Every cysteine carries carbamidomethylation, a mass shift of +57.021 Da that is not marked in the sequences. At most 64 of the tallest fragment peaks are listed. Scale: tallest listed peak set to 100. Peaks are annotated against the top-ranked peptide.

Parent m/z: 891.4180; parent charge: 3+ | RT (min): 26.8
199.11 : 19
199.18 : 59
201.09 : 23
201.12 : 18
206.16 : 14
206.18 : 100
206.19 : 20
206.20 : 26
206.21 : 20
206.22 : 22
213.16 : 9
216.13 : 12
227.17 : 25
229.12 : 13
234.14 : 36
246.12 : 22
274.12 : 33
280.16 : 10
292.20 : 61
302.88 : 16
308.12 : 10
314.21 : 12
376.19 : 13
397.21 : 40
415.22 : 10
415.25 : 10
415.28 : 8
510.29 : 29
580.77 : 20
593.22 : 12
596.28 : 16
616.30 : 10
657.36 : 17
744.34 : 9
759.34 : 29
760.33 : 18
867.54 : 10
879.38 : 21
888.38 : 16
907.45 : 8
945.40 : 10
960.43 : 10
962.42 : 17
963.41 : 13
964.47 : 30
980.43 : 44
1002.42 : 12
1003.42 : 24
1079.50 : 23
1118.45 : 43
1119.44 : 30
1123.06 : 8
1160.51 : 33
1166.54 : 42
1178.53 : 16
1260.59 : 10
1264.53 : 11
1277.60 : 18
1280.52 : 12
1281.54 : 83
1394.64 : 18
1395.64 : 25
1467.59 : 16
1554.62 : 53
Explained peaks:
201.12	a(2)
229.12	b(2)
759.34	b(7)
888.38	b(8)
907.45	y(8)
964.47	y(9)
1003.42	b(9)
1178.53	y(21)-NH3^2+
Call: IDASKN[+0.9840]EEDEGKMFIGGLSWDTTK - moderate
Precursor neutral mass: 2671.232 Da

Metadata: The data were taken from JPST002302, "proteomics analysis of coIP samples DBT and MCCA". Organism: Mus musculus. Sample details: treatment: anti-DBT antibody pull-down. Protease for the digest: trypsin. The measurements used Q Exactive as the mass spectrometer and HCD for fragmentation.